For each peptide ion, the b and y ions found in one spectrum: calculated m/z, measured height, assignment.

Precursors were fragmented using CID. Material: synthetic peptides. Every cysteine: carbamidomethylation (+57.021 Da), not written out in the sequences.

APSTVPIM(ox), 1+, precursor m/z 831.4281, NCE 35
m/z 376.190: 100 y3+ / m/z 456.245: 18 b5+ / m/z 666.382: 10 b7+ / m/z 475.258: 4 y4+ / m/z 279.137: 2 y2+ /
m/z 576.306: 1 y5+ / m/z 760.391: 1 y7+

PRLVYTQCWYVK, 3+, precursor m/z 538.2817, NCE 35
m/z 733.866: 100 b11++ / m/z 755.354: 89 y5+ / m/z 429.745: 38 b7++ / m/z 509.761: 38 b8++ / m/z 629.377: 38 b5+ /
m/z 595.324: 31 y4+ / m/z 684.332: 30 b10++ / m/z 883.413: 28 y6+ / m/z 365.716: 27 b6++ / m/z 466.314: 27 b4+ /
m/z 492.734: 24 y7++ / m/z 442.210: 20 y6++ / m/z 409.245: 15 y3+ / m/z 378.181: 14 y5++ / m/z 730.425: 14 b6+ /
m/z 315.192: 9 b5++ / m/z 858.483: 9 b7+ / m/z 246.181: 8 y2+ / m/z 602.800: 8 b9++ / m/z 574.266: 7 y8++ /
m/z 984.461: 7 y7+ / m/z 254.161: 3 b2+ / m/z 367.245: 3 b3+ / m/z 233.660: 2 b4++ / m/z 623.800: 2 y9++ /
m/z 680.342: 2 y10++ / m/z 298.166: 1 y4++ / m/z 758.392: 1 y11++

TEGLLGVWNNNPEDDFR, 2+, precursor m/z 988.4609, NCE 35
m/z 1306.545: 100 y10+ / m/z 778.337: 75 y6+ / m/z 1462.635: 48 y12+ / m/z 970.499: 46 b9+ / m/z 1120.465: 41 y9+ /
m/z 873.416: 26 y15++ / m/z 892.380: 26 y7+ / m/z 670.377: 20 b7+ / m/z 1006.422: 19 y8+ / m/z 1198.585: 19 b11+ /
m/z 1801.803: 19 b16+ / m/z 788.363: 16 y13++ / m/z 856.456: 13 b8+ / m/z 1575.719: 13 y13+ / m/z 322.187: 12 y2+ /
m/z 703.310: 12 y11++ / m/z 653.776: 11 y10++ / m/z 1084.542: 10 b10+ / m/z 1405.613: 10 y11+ / m/z 437.214: 9 y3+ /
m/z 552.241: 9 y4+ / m/z 514.287: 8 b5+ / m/z 844.905: 7 y14++ / m/z 1539.707: 7 b14+ / m/z 681.284: 6 y5+ /
m/z 1654.734: 6 b15+ / m/z 401.203: 5 b4+ / m/z 571.309: 5 b6+ / m/z 937.937: 5 y16++ / m/z 731.821: 4 y12++ /
m/z 288.119: 2 b3+ / m/z 503.715: 2 y8++ / m/z 1424.680: 2 b13+ / m/z 1745.824: 2 y15+ / m/z 560.736: 1 y9++ /
m/z 1295.638: 1 b12+

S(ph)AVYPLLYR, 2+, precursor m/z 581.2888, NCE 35
m/z 824.395: 100 b7+ / m/z 338.111: 81 b3+ / m/z 661.403: 45 y5+ / m/z 501.174: 16 b4+ / m/z 451.266: 3 y3+ /
m/z 462.271: 2 y7++ / m/z 711.311: 2 b6+ / m/z 923.535: 2 y7+ / m/z 239.043: 1 b2+ / m/z 564.350: 1 y4+

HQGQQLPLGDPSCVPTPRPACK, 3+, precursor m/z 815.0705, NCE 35
m/z 685.339: 100 y12++ / m/z 926.488: 60 y8+ / m/z 1074.533: 52 b10+ / m/z 876.432: 29 y16++ / m/z 1089.543: 29 y20++ /
m/z 692.347: 25 b6+ / m/z 728.387: 11 y6+ / m/z 759.362: 10 b14++ / m/z 771.364: 10 y14++ / m/z 932.974: 9 y17++ /
m/z 463.747: 7 y8++ / m/z 1369.672: 7 y12+ / m/z 902.484: 6 b8+ / m/z 1025.556: 6 y9+ / m/z 742.853: 5 y13++ /
m/z 1517.717: 5 b14+ / m/z 579.263: 4 b5+ / m/z 709.828: 4 b13++ / m/z 959.506: 4 b9+ / m/z 513.282: 3 y9++ /
m/z 593.297: 3 y10++ / m/z 629.812: 3 b12++ / m/z 829.435: 3 y7+ / m/z 984.989: 3 b18++ / m/z 997.003: 3 y18++ /
m/z 266.125: 2 b2+ / m/z 364.697: 2 y6++ / m/z 451.205: 2 b4+ / m/z 475.233: 2 y4+ / m/z 537.770: 2 b10++ /
m/z 586.296: 2 b11++ / m/z 631.334: 2 y5+ / m/z 636.813: 2 y11++ / m/z 789.400: 2 b7+ / m/z 1061.033: 2 y19++ /
m/z 1149.049: 2 b21++ / m/z 1153.573: 2 y21++ / m/z 1185.587: 2 y10+ / m/z 1258.617: 2 b12+ / m/z 1418.648: 2 b13+ /
m/z 858.412: 1 b16++ / m/z 1033.516: 1 b19++ / m/z 1272.619: 1 y11+

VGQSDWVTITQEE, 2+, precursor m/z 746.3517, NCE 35
m/z 986.494: 100 b9+ / m/z 506.209: 76 y4+ / m/z 720.341: 67 y6+ / m/z 772.362: 47 b7+ / m/z 673.294: 25 b6+ /
m/z 819.409: 13 y7+ / m/z 619.293: 12 y5+ / m/z 873.410: 12 b8+ / m/z 1215.600: 9 b11+ / m/z 1087.542: 8 b10+ /
m/z 277.103: 7 y2+ / m/z 405.162: 7 y3+ / m/z 1005.489: 6 y8+ / m/z 487.215: 5 b5+ / m/z 1344.643: 4 b12+ /
m/z 1120.516: 2 y9+ / m/z 1207.548: 2 y10+

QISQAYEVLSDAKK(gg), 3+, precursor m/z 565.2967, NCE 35
m/z 662.347: 100 y5+ / m/z 460.288: 49 y3+ / m/z 726.870: 44 y12++ / m/z 575.315: 33 y4+ / m/z 775.431: 27 y6+ /
m/z 583.806: 26 y9++ / m/z 388.219: 25 y6++ / m/z 619.325: 23 y10++ / m/z 919.452: 20 b8+ / m/z 437.753: 15 y7++ /
m/z 820.384: 15 b7+ / m/z 331.677: 10 y5++ / m/z 502.275: 10 y8++ / m/z 528.278: 10 b5+ / m/z 261.156: 9 y1+ /
m/z 389.251: 8 y2+ / m/z 683.354: 8 y11++ / m/z 874.499: 5 y7+ / m/z 691.341: 4 b6+ / m/z 717.367: 4 b13++ /
m/z 230.648: 2 y3++ / m/z 242.150: 2 b2+ / m/z 783.412: 2 y13++ / m/z 288.161: 1 y4++ / m/z 329.182: 1 b3+ /
m/z 457.241: 1 b4+ / m/z 1003.542: 1 y8+ / m/z 1032.536: 1 b9+

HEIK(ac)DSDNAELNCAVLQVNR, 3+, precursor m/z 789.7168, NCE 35
m/z 1039.994: 100 b18++ / m/z 869.889: 92 b15++ / m/z 926.431: 67 b16++ / m/z 629.373: 60 y5+ / m/z 990.460: 51 b17++ /
m/z 516.289: 47 y4+ / m/z 1097.016: 35 b19++ / m/z 820.354: 24 b14++ / m/z 289.162: 20 y2+ / m/z 388.230: 20 y3+ /
m/z 728.441: 18 y6+ / m/z 799.478: 15 y7+ / m/z 981.427: 14 b8+ / m/z 1073.552: 13 y9+ / m/z 704.821: 11 b12++ /
m/z 591.257: 10 b10++ / m/z 647.799: 9 b11++ / m/z 526.736: 8 b9++ / m/z 959.509: 8 y8+ / m/z 1181.507: 8 b10+ /
m/z 593.822: 6 y10++ / m/z 909.426: 6 y16++ / m/z 1294.591: 6 b11+ / m/z 550.298: 5 b4+ / m/z 1052.464: 5 b9+ /
m/z 665.325: 4 b5+ / m/z 1186.636: 4 y10+ / m/z 480.258: 3 y8++ / m/z 752.357: 3 b6+ / m/z 867.384: 3 b7+ /
m/z 537.280: 2 y9++ / m/z 658.343: 2 y11++ / m/z 1408.634: 2 b12+ / m/z 380.193: 1 b3+ / m/z 994.479: 1 y17++ /
m/z 1051.021: 1 y18++ / m/z 1315.679: 1 y11+

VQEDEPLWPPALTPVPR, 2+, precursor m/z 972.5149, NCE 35
m/z 947.567: 100 y9+ / m/z 997.463: 43 b8+ / m/z 1343.783: 10 y12+ / m/z 1133.647: 7 y10+ / m/z 569.341: 5 y5+ /
m/z 811.383: 4 b7+ / m/z 850.515: 4 y8+ / m/z 468.293: 3 y4+ / m/z 601.246: 3 b5+ / m/z 753.462: 3 y7+ /
m/z 1375.689: 3 b12+ / m/z 682.425: 2 y6+ / m/z 1476.737: 2 b13+ / m/z 1094.515: 1 b9+ / m/z 1262.605: 1 b11+ /
m/z 1672.858: 1 b15+